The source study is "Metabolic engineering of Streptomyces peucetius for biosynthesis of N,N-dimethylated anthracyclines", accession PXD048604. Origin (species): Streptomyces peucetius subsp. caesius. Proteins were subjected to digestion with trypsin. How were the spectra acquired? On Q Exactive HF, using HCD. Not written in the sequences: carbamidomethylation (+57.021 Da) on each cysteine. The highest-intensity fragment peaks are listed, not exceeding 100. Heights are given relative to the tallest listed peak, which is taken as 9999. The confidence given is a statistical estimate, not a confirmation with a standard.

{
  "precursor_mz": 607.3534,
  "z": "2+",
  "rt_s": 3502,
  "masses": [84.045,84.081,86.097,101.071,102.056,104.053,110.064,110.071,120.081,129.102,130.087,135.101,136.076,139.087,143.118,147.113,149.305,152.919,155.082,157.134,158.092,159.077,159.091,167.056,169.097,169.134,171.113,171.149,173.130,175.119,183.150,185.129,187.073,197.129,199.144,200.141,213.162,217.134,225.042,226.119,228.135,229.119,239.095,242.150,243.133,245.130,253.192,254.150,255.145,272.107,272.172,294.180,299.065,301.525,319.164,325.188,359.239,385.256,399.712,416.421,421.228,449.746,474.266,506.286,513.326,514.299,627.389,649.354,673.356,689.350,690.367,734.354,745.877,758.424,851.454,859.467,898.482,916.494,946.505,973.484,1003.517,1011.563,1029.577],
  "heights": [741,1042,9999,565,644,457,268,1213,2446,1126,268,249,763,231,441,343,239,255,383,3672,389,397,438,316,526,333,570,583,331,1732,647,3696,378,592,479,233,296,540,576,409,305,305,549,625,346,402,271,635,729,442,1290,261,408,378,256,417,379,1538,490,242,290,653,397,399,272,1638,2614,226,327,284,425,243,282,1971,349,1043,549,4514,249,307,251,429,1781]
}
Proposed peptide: LALGTMIELPR
P(correct): 70%
Close rivals: LAIGTMIELPR - 30%
Observed mass: 1212.692 Da
Assigned peaks (top candidate):
| m/z | ion |
|---|---|
| 175.119 | y1 |
| 272.172 | y2 |
| 385.256 | y3 |
| 514.299 | y4 |
| 627.389 | y5 |
| 758.424 | y6 |
| 859.467 | y7 |
| 916.494 | y8 |
| 1029.577 | y9 |
| 185.129 | b2 |
| 158.092 | y1-NH3 |
| 255.145 | y2-NH3 |
| 898.482 | y8-H2O |
| 449.746 | y8-H2O++ |
| 1011.563 | y9-H2O |
| 506.286 | y9-H2O++ |
| 157.134 | a2 |
| 143.118 | internal LG-CO |
| 159.077 | internal GT |
| 171.113 | internal LG |
| 242.150 | internal ALG |
| 243.133 | internal IE |
| 245.130 | internal MI |
| 84.045 | immonium E-H2O |
| 86.097 | immonium L/I |
| 102.056 | immonium E |
| 104.053 | immonium M |